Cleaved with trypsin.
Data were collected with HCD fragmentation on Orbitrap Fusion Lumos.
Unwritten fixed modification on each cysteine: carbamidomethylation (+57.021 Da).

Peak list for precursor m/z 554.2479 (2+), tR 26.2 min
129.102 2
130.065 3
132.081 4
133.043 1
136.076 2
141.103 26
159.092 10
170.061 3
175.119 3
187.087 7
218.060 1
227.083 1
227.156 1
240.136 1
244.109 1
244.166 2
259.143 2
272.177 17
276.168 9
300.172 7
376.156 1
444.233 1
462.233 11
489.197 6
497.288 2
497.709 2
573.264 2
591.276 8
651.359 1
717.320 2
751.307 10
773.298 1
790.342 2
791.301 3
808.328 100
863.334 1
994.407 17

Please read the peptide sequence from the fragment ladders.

The precursor has m/z 554.2479 and charge 2+, which gives a neutral mass of 1106.481 Da.

Take water plus a proton (19.018) as the start and read the y series from the C-terminus:
y1 175.119: +156.101 = R
y2 276.168: +101.049 = T
y ion 462.233: +186.065 = a gap (could be W, or A + D, or E + G, in either order)
y ion 591.276: +129.043 = E
y ion 751.307: +160.031 = C(+57.02)
y ion 808.328: +57.021 = G
y ion 994.407: +186.079 = W
How far from the last y ion to MH+? 113.08 = L/I

Partial sequence: LWGCE[186.065]TR. L is written for L/I.

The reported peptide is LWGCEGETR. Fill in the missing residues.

186.065 Da is GE, whose residues add up to 186.064.
Total: 1106.481 Da calculated, 1106.481 Da from the precursor.

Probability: 99%
Identified fragments:
  133.04 Imm-C(cam)
  159.09 Imm-W
  175.12 y1
  218.06 GC internal
  244.11 WG internal
  259.14 y2-NH3
  272.18 a2
  276.17 y2
  300.17 b2
  376.16 y6^2
  462.23 y4
  489.20 y8-NH3^2
  497.71 y8^2
  573.26 y5-H2O
  591.28 y5
  751.31 y6
  791.30 y7-NH3
  808.33 y7
  994.41 y8